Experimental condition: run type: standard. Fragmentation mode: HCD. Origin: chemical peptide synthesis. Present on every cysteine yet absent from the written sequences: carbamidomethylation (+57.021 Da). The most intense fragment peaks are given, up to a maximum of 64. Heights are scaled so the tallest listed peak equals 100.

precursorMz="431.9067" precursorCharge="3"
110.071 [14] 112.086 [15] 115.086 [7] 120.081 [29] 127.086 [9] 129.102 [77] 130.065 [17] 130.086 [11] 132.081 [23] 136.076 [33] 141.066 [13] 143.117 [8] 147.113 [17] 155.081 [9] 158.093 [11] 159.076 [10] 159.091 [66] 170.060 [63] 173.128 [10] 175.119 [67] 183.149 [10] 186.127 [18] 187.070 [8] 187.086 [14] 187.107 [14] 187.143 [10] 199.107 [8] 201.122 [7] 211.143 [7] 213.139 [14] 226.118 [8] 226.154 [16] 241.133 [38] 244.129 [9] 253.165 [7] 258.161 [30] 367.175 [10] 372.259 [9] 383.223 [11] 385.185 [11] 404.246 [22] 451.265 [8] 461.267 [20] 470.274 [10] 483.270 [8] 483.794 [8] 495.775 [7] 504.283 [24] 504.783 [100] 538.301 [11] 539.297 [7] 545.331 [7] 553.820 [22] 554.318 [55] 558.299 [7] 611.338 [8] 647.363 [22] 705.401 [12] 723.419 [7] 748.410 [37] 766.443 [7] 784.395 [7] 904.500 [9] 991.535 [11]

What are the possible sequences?
* WVSGVTGRLYR: high

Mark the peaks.
175.119: y(1) | 451.265: y(3) | 383.223: y(6)++ | 461.267: y(8)++ | 504.783: y(9)++ | 554.318: y(10)++ | 158.093: y(1)-NH3 | 647.363: y(5)-NH3 | 748.410: y(6)-NH3 | 904.500: y(8)-NH3 | 991.535: y(9)-NH3 | 495.775: y(9)-H2O++ | 258.161: a(2) | 141.066: internal-TG-H2O | 159.076: internal-TG | 173.128: internal-VT-CO | 187.107: internal-VS | 201.122: internal-VT | 226.118: internal-VSG-H2O | 244.129: internal-VSG | 112.086: imm R-NH3 | 136.076: imm Y | 159.091: imm W